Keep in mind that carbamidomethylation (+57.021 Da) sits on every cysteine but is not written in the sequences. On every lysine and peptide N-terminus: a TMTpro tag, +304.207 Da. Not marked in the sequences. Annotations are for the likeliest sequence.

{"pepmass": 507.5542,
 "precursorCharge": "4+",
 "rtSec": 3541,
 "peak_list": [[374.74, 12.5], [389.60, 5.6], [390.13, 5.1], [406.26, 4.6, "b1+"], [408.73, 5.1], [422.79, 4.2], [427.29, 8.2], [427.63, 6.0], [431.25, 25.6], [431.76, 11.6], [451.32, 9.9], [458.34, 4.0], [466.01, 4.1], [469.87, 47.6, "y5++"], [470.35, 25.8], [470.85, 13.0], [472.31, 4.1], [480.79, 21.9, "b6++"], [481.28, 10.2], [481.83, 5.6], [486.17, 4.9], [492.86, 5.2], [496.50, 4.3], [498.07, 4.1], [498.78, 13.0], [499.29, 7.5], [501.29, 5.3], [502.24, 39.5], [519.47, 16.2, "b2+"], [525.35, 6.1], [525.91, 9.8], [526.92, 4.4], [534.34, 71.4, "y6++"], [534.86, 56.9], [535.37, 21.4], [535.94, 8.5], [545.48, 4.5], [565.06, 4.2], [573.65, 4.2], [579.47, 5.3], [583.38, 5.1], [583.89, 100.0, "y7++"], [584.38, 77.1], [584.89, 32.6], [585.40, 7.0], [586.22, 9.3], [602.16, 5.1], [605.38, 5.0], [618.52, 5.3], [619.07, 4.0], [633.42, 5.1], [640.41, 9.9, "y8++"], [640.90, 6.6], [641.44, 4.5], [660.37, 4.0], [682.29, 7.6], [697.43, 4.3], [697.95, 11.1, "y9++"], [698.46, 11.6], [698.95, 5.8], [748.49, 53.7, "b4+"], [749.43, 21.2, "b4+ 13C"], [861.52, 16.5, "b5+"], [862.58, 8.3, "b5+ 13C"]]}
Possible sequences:
1. TINDLVEPPKHR - confident
Modified residues: only the fixed ones; Calculated mass: 2026.1821 Da; Precursor error: +2.8 ppm; Explained intensity: 40%; Bonds covered: 7 of 11

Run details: The biological material was derived from Macaca mulatta. Experimental condition: run type: fraction series; material: seminal fluid; mixed conditions: pre-THC, moderate THC, heavy THC and post-discontinuation samples plus pooled reference. Protein digestion was performed with trypsin. The experiment used Orbitrap Fusion as its mass spectrometer. Fragment tolerance: 0.5 m/z.